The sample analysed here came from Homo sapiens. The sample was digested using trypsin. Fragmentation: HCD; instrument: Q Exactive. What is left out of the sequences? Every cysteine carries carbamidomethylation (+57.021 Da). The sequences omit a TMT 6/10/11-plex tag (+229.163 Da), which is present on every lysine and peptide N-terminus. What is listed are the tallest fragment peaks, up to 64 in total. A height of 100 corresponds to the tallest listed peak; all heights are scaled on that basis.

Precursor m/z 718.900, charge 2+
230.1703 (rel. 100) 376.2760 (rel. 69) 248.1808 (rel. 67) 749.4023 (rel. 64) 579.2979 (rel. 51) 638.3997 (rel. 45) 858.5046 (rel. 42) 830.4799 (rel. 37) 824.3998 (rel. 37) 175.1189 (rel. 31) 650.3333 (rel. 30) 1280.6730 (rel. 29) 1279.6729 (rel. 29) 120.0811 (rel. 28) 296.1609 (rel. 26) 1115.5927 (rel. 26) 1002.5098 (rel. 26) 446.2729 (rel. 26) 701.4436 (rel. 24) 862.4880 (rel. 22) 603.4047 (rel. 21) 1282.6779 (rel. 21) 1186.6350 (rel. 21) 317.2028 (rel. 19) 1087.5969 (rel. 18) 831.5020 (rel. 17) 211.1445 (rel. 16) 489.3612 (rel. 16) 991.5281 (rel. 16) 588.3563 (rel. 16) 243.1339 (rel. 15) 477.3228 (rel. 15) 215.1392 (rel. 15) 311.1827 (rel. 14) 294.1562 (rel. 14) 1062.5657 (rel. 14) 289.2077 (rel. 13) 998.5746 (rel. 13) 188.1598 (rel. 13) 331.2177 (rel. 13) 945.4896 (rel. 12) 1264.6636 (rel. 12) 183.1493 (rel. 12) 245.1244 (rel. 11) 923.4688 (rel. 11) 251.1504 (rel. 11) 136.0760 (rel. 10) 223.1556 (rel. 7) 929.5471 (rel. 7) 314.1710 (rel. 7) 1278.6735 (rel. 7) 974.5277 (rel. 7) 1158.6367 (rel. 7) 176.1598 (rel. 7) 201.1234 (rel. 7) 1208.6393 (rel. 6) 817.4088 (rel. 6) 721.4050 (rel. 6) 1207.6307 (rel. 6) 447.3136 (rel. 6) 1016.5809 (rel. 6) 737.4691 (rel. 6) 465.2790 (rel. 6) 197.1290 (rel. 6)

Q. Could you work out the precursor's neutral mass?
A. With 1.00728 as the proton mass, (m/z − 1.00728) × 2 = 1435.785 Da.

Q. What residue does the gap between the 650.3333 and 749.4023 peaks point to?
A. Subtraction gives 99.0690, which matches the residue mass of valine (V) (99.0684).

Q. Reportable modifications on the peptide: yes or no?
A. Nope.

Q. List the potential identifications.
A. SFDAVLEALSR
Reliability: firm

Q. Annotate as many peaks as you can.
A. Imm-F at 120.0811, y1 at 175.1189, whole tag at 230.1703, y2-NH3 at 245.1244, a1 at 289.2077, int LEA-H2O at 296.1609, int LEA at 314.1710, b1 at 317.2028, y4 at 446.2729, b3 at 579.2979, b4 at 650.3333, a5 at 721.4050, b5 at 749.4023, y8 at 858.5046, b6 at 862.4880, b7 at 991.5281, b8 at 1062.5657